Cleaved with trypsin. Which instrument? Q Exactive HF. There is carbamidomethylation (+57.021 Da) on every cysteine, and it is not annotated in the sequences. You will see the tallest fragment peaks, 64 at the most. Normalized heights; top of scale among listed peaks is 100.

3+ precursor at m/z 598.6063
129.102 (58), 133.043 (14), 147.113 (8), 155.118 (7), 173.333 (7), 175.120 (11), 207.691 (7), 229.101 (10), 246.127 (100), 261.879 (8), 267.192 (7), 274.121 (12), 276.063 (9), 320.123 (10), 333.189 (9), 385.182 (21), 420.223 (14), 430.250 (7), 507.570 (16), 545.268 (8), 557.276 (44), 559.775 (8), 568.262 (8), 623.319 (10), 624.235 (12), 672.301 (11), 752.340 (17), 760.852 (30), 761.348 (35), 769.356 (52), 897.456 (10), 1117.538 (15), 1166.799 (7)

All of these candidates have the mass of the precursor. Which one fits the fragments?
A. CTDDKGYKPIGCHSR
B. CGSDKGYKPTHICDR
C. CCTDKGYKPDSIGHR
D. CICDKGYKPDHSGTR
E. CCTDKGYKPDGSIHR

Option D. Matching the b and y ions to the spectrum gives 2 for A, 1 for B, 1 for C, 12 for D and 1 for E.

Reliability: firm
Matched peaks:
246.127	a2
769.356	y7
557.276	y5
761.348	y13++ isotope
760.852	y13++
385.182	y7++
752.340	y7-NH3
507.570	y13+++
1117.538	y10
133.043	a1
420.223	y4
274.121	b2
672.301	y6
175.120	y1
897.456	y8
623.319	y11++
333.189	y3
276.063	int. CD